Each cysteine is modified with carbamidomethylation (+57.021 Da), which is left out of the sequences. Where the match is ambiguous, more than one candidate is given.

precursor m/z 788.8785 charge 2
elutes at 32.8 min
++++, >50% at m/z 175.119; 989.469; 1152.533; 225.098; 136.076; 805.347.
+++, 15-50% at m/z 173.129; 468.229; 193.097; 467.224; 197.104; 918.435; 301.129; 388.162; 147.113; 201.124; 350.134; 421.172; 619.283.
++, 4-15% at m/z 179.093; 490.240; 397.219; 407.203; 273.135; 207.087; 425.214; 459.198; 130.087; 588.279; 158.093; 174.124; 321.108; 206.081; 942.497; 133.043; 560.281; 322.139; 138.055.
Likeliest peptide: TVSHYAIGEEWER
Confidence: highly likely, 90%
Alternatives: -
Modifications: none
Mass error: +6.8 ppm
Intensity explained: 75%
Bonds covered: 8 of 12
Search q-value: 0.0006
Organism: Equus caballus
Neutral mass: 1575.742 Da
Specificity: one end was not made by the enzyme
Order not fixed by the main ion series: T1-V2, S3-H4, G8-E9, W11-E12
Labelled peaks:
| m/z | ion |
|---|---|
| 136.076 | imm. Y |
| 158.093 | y1-NH3 |
| 173.129 | a2 |
| 175.119 | y1 |
| 197.104 | int. SH-CO |
| 201.124 | b2 |
| 207.087 | int. SH-H2O |
| 225.098 | int. SH |
| 273.135 | int. HY-CO |
| 301.129 | int. HY |
| 388.162 | int. SHY |
| 397.219 | a4 |
| 407.203 | b4-H2O |
| 425.214 | b4 |
| 459.198 | int. SHYA |
| 490.240 | y3 |
| 560.281 | a5 |
| 588.279 | b5 |
| 619.283 | y4 |
| 805.347 | y6 |
| 918.435 | y7 |
| 989.469 | y8 |
| 1152.533 | y9 |

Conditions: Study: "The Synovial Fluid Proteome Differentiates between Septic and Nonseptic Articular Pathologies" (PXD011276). Species of origin: Equus caballus. The sample: material: synovial fluid; health: osteochondrosis; extract: ProteoMiner low-abundance protein enrichment, on-bead tryptic digest. The peptides come from proteins digested with trypsin. Instrument for these spectra: Q Exactive.